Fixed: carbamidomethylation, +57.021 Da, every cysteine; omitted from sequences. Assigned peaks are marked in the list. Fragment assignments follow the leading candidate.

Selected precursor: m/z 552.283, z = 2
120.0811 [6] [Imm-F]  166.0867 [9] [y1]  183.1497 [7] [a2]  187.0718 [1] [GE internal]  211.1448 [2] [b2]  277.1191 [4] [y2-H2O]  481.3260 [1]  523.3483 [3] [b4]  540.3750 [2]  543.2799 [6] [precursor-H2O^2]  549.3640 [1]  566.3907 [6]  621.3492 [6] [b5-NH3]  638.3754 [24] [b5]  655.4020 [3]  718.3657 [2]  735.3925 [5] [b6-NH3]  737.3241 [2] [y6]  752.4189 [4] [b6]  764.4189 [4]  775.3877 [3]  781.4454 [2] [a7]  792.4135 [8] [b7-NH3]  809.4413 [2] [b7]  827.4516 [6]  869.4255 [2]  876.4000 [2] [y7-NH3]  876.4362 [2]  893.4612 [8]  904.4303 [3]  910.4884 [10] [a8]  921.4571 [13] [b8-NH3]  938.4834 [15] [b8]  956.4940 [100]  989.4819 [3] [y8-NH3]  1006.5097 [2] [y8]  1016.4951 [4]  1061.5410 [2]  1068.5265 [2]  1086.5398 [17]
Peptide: PIRRDNGEF
Estimated confidence: 99%
Mods: none
Formula: C47H74N16O15
Theoretical neutral mass: 1102.5520 Da
Matched intensity: 45%
Cleavages seen: 8 of 8
Order taken from the database: none

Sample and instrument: The biological source of the sample is Caenorhabditis elegans. Experimental condition: strain: syp-4::ha(ie29); gfp::cosa-1(meIs8); genotype: HA-tagged SYP-4, GFP-tagged COSA-1; material: meiotic nuclei from germline; time: young adult (48 hours after L1); medium: peptone-enriched nematode growth medium with E. coli OP50; treatment: bait: anti-HA antibody (SYP-4::HA); extract: anti-HA immunoprecipitation, in-gel digestion. The digesting enzyme was chymotrypsin.